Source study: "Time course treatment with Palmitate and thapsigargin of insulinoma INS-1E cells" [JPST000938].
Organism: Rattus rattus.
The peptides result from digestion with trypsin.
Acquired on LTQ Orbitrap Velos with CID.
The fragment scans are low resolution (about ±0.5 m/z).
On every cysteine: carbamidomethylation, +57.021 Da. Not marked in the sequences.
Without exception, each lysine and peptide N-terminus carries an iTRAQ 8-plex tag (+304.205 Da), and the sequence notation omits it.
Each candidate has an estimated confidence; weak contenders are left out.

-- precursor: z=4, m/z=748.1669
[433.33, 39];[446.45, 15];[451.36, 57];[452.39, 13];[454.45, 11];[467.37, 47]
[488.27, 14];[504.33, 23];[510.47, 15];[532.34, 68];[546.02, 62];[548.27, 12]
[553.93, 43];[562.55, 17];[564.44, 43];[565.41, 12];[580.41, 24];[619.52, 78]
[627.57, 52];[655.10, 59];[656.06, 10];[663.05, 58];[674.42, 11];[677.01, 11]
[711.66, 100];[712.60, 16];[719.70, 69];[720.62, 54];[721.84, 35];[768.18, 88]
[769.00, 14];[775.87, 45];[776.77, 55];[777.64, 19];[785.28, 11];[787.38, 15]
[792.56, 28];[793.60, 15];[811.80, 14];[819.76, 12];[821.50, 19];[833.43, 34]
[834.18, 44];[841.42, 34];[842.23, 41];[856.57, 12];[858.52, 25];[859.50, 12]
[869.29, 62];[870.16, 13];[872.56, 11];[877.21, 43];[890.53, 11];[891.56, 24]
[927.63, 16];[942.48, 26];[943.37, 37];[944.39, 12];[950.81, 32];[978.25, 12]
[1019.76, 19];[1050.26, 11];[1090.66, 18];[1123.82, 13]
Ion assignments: none
Sequence: unknown
Observed mass: 2988.638 Da